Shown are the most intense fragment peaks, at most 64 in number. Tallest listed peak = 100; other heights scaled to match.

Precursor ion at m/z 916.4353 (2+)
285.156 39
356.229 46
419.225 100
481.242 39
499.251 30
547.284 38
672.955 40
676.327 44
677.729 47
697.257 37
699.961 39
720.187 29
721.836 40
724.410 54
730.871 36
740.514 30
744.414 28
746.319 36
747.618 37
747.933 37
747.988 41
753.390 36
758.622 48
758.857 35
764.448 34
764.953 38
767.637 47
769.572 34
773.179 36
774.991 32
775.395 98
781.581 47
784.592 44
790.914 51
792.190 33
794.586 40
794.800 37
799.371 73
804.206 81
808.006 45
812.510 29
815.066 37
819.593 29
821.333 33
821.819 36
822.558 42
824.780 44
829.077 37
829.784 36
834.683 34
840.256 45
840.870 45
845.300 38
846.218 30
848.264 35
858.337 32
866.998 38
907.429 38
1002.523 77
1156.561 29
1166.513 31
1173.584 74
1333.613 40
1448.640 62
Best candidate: LNGVDC[Carbamidomethyl]GNGGIVEQSQGK
Confidence in the match: confident, 99%
Other contenders: none found
Mods: carbamidomethylation on C6; Monoisotopic mass: 1830.8530 Da; Intensity explained: 25%; Backbone bonds with an ion: 9 of 17; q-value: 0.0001; Organism: Toxoplasma gondii; Measured neutral mass: 1830.856 Da
Fragment assignments:
285.156	b(3)
419.225	y(4)
481.242	b(5)-H2O
499.251	b(5)
547.284	y(5)
676.327	y(6)
775.395	y(7)
907.429	prec-H2O^2
1002.523	y(10)
1173.584	y(12)
1333.613	y(13)
1448.640	y(14)

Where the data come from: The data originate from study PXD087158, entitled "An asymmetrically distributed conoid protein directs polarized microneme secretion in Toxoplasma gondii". Organism(s): Toxoplasma gondii ME49. Proximity-labelling proteomics in Toxoplasma gondii to map protein neighbourhoods of the inner conoid. CF5-TurboID samples were compared with cytosolic TurboID controls, and N- and C-terminal ICAT TurboID fusions were compared with matching controls, with two to three biological replicates each. The sample was digested using trypsin.